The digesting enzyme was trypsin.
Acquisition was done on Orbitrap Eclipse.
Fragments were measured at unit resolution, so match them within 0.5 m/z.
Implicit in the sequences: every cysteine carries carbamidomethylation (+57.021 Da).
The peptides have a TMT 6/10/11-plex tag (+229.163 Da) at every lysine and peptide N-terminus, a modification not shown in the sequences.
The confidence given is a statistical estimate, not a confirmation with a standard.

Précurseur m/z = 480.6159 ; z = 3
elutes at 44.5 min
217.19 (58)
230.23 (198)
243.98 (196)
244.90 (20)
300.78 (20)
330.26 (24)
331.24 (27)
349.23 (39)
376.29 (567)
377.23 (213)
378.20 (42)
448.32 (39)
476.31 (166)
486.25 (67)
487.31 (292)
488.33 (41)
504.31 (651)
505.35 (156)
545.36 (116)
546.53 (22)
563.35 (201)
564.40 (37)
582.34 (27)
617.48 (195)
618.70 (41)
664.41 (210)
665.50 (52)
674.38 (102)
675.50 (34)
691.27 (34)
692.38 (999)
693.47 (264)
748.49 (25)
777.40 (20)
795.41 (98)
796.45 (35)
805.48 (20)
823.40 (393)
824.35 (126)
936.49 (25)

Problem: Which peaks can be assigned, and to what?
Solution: 349.23 [a1]; 376.29 [y1]; 448.32 [a2]; 476.31 [b2]; 486.25 [y2-H2O]; 487.31 [y2-NH3]; 488.33 [y2-NH3 M+1]; 504.31 [y2]; 505.35 [y2 M+1]; 545.36 [b3-H2O]; 546.53 [b3-H2O M+1]; 563.35 [b3]; 564.40 [b3 M+1]; 617.48 [y3]; 664.41 [a4]; 674.38 [b4-H2O]; 675.50 [b4-H2O M+1]; 692.38 [b4]; 693.47 [b4 M+1]; 748.49 [y4]; 795.41 [a5]; 805.48 [b5-H2O]; 823.40 [b5]; 824.35 [b5 M+1]; 936.49 [b6]

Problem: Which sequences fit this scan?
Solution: FVSEMLQK
ID confidence: 99%

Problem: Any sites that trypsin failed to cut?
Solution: None present.